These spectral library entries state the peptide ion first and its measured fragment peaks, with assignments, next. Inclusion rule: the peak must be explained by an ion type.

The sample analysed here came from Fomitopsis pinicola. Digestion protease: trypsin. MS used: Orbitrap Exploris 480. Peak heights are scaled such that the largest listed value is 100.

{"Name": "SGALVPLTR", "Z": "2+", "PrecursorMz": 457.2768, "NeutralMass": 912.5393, "msms": {"698.459": [21, "y6"], "585.370": [30, "y5"], "486.303": [100, "y4"], "469.277": [10, "y4-NH3"], "329.182": [17, "b4"], "301.188": [17, "a4"], "243.655": [11, "y4++"], "216.098": [53, "b3"], "175.119": [25, "y1"], "145.061": [22, "b2"]}}
Chance of being right: 99%

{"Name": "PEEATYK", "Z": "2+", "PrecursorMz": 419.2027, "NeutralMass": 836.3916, "msms": {"740.346": [84, "y6"], "722.335": [25, "y6-H2O"], "611.304": [50, "y5"], "593.295": [16, "y5-H2O"], "528.225": [7, "b5"], "510.220": [18, "b5-H2O"], "482.261": [18, "y4"], "431.179": [10, "internal-EEAT"], "427.180": [17, "b4"], "411.224": [24, "y3"], "409.173": [4, "b4-H2O"], "356.146": [26, "b3"], "330.129": [10, "internal-EEA"], "328.153": [5, "a3"], "312.118": [7, "internal-EEA-H2O"], "310.176": [54, "y2"], "302.135": [11, "internal-EAT"], "292.167": [7, "y2-H2O"], "284.125": [14, "internal-EAT-H2O"], "265.120": [7, "internal-TY"], "259.093": [10, "internal-EE"], "241.082": [5, "internal-EE-H2O"], "237.123": [9, "internal-TY-CO"], "227.103": [54, "b2"], "199.108": [81, "a2"], "173.092": [5, "internal-AT"], "155.082": [4, "internal-AT-H2O"], "147.113": [67, "y1"], "145.098": [6, "internal-AT-CO"], "136.076": [100, "immonium Y"], "130.086": [50, "y1-NH3"], "129.102": [74, "y1-H2O"]}}
Chance of being right: 99%

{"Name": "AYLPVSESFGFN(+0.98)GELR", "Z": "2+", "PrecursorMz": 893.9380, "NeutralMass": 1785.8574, "msms": {"1439.692": [100, "y13"], "1342.616": [17, "y12"], "1243.560": [81, "y11"], "1027.487": [33, "y9"], "940.453": [18, "y8"], "793.374": [23, "y7"], "720.352": [29, "y13++"], "474.270": [26, "y4"], "413.206": [15, "internal-PVSE"], "284.160": [17, "internal-PVS"], "235.106": [73, "b2"], "207.113": [44, "a2"], "197.129": [30, "internal-PV"], "169.133": [71, "internal-PV-CO"], "136.076": [27, "immonium Y"]}}
Chance of being right: 95%

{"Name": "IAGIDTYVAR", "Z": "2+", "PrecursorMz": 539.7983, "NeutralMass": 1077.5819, "msms": {"965.505": [76, "y9"], "894.467": [100, "y8"], "876.465": [5, "y8-H2O"], "837.449": [12, "y7"], "724.361": [68, "y6"], "706.356": [6, "y6-H2O"], "609.334": [35, "y5"], "508.288": [12, "y4"], "246.155": [7, "y2"], "242.150": [36, "b3"], "185.129": [39, "b2"], "175.118": [29, "y1"], "158.092": [7, "y1-NH3"], "157.133": [58, "a2"], "136.076": [6, "immonium Y"]}}
Chance of being right: 99%

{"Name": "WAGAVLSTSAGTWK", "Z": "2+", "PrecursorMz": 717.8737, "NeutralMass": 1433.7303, "msms": {"1248.659": [24, "y13"], "1177.624": [55, "y12"], "1159.603": [17, "y12-H2O"], "1049.559": [34, "y10"], "950.494": [79, "y9"], "837.408": [65, "y8"], "750.381": [22, "y7"], "649.333": [17, "y6"], "562.299": [14, "y5"], "386.184": [33, "b4"], "371.227": [13, "internal-AVLS"], "315.144": [55, "b3"], "299.170": [12, "internal-AGAV"], "258.124": [29, "b2"], "230.129": [45, "a2"], "228.135": [15, "internal-GAV"], "159.092": [100, "immonium W"], "129.102": [28, "y1-H2O"]}}
Chance of being right: 99%